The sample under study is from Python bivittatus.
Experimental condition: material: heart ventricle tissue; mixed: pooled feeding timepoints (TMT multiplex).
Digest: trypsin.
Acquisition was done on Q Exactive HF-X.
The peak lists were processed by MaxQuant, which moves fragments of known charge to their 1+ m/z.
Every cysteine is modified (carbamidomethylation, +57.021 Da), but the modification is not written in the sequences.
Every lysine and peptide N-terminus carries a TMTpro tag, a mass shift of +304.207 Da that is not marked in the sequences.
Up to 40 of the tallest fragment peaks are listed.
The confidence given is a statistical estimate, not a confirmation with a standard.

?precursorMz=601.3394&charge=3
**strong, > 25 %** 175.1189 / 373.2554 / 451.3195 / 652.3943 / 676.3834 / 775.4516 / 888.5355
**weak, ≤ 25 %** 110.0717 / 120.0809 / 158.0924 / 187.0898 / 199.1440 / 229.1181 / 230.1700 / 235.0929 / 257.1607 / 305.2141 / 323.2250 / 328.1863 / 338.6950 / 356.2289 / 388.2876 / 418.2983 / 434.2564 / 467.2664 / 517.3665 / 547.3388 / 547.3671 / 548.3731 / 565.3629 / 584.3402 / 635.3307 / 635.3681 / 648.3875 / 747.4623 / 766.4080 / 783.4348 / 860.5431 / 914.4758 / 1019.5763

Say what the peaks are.
451.32 y_1 +K | 565.36 y_2 +N | 652.39 y_3 +S | 783.43 y_4 +M | 914.48 y_5 +M | 434.26 b_1 +E | 547.34 b_2 +L | 676.38 b_3 +E | 775.45 b_4 +V | 888.54 b_5 +L | 1019.58 b_6 +M | 635.37 y_3-17 | 766.41 y_4-17 | 648.39 a_3 | 860.54 a_5 | 229.12 internal EV | 305.21 cleaved tag

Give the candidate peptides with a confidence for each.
{"ELEVLMMSNK": 0.99}

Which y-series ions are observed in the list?
y1, y2, y3, y4 and y5.